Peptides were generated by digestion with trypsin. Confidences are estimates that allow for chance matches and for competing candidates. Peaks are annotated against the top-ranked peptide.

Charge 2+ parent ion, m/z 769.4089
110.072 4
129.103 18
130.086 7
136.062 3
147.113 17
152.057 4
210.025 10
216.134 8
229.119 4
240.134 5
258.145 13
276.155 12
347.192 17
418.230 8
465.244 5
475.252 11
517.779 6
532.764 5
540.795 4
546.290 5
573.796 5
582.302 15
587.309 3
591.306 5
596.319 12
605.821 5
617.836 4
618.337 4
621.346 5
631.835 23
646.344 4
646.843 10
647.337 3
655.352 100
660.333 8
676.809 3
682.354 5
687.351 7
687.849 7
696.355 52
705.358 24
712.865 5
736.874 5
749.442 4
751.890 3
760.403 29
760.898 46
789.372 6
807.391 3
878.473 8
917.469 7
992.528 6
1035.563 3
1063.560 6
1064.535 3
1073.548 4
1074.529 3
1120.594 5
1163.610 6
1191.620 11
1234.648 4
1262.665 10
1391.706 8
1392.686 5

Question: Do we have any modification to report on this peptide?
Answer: No, nothing to report.

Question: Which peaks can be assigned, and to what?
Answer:
  147.113 y1 +K
  276.155 y2 +E
  347.192 y3 +A
  418.230 y4 +A
  475.252 y5 +G
  546.290 y6 +A
  660.333 y7 +N
  789.372 y8 +E
  917.469 y9 +K
  605.821 y11++ +HR
  655.352 y12++ +V
  712.865 y13++ +D
  229.119 b2 +ID
  465.244 b4 +VH
  621.346 b5 +R
  749.442 b6 +K
  992.528 b8 +EN
  1063.560 b9 +A
  1120.594 b10 +G
  1191.620 b11 +A
  596.319 b11++
  1262.665 b12 +A
  631.835 b12++
  1391.706 b13 +E
  696.355 b13++
  129.103 y1-H2O
  130.086 y1-NH3
  258.145 y2-H2O
  646.344 y12-H2O++
  646.843 y12-NH3++
  587.309 b11-H2O++
  687.351 b13-H2O++
  687.849 b13-NH3++
  760.403 prec-H2O++
  760.898 prec-NH3++
  110.072 imm. H

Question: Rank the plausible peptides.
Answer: IDVHRKENAGAAEK [near certain]

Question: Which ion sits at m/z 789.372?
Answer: m/z 789.372: y8, the last 8 residues (ENAGAAEK), charge 1+.

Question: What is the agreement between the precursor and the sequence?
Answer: Expected m/z 769.4077; deviation +1.6 ppm.

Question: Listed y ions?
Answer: y1, y2, y3, y4, y5, y6, y7, y8, y9, y11, y12 and y13.

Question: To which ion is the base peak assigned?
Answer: Peak at m/z 655.352, assigned y12++: the last 12 residues (VHRKENAGAAEK), charge 2+.